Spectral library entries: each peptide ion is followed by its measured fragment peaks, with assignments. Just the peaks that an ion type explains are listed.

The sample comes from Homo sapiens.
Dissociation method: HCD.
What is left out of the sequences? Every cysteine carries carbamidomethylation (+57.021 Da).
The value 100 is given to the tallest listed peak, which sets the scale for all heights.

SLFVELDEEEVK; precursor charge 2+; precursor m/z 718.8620
120.081 87 imm. F
129.102 11 y_1-H2O
130.087 6 y_1-NH3
147.113 15 y_1
173.128 100 a_2
201.123 68 b_2
215.140 5 int. EL-CO
219.149 47 int. FV-CO
229.118 11 int. VE
233.166 6 int. LF-CO
243.135 5 int. EL
245.077 10 int. DE
246.181 15 y_2
247.144 19 int. FV
259.093 11 int. EE
261.161 5 int. LF
340.151 6 int. ELD-H2O
348.191 40 b_3
357.214 9 y_3-H2O
358.161 10 int. ELD
374.119 11 int. DEE
375.223 12 y_3
376.187 13 int. FVE
447.260 5 b_4
457.228 5 int. VELD
487.204 9 int. ELDE
503.162 16 int. DEEE
504.267 14 y_4
615.296 7 y_5-H2O
633.309 19 y_5
748.334 36 y_6
861.420 40 y_7
972.450 21 y_8-H2O
990.462 70 y_8
1089.528 46 y_9
1236.599 28 y_10
Estimated confidence: firm

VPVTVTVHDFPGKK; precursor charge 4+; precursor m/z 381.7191
110.072 46 imm. H
120.081 67 imm. F
129.102 78 y_1-H2O
130.086 45 y_1-NH3
147.113 62 y_1
169.133 100 a_2
173.128 84 int. VT-CO
186.124 9 int. GK
197.129 38 b_2
201.123 30 int. VT
253.094 12 int. HD
275.208 8 y_2
276.818 10 y_7 3+
280.166 10 y_5-NH3 2+
283.176 20 int. PGK
284.161 9 int. TVT-H2O
298.177 11 int. PVT
302.171 11 int. TVT
332.228 15 y_3
338.183 9 int. TVH
356.953 22 y_13 4+
357.202 14 y_13 4+ 13C
397.245 9 b_4
400.163 9 int. HDF
414.722 78 y_7 2+
429.281 36 y_4
453.211 9 int. TVHD
464.256 14 y_8 2+
514.780 45 y_9 2+
564.314 20 y_10 2+
576.351 23 y_5
614.839 28 y_11 2+
664.372 10 y_12 2+
691.377 24 y_6
828.437 29 y_7
1028.552 17 y_9
Estimated confidence: firm